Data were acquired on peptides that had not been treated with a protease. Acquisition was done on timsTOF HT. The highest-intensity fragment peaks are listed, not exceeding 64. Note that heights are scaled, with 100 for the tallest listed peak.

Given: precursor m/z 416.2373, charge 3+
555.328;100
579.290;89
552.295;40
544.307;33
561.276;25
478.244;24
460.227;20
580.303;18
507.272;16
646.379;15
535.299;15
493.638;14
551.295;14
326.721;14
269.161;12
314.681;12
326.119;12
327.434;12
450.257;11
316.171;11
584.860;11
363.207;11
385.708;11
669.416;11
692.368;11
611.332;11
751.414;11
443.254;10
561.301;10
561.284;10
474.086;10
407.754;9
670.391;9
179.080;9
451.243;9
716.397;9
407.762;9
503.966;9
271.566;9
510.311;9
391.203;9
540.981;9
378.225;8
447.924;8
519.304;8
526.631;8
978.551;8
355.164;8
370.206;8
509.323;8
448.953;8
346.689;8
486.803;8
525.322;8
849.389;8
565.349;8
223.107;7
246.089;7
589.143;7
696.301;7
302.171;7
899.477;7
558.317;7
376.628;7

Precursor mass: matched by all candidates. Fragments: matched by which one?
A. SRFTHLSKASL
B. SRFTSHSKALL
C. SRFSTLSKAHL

Answer: C
b and y ions with a match: 2 for A, 3 for B and 8 for C.

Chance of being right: 99%
What each peak is: 269.161 [y2]; 302.171 [internal-STL]; 346.689 [b6++]; 363.207 [a3]; 391.203 [b3]; 460.227 [b4-H2O]; 478.244 [b4]; 551.295 [a5]; 555.328 [y5]; 561.276 [b5-H2O]; 579.290 [b5]; 692.368 [b6]; 978.551 [b9]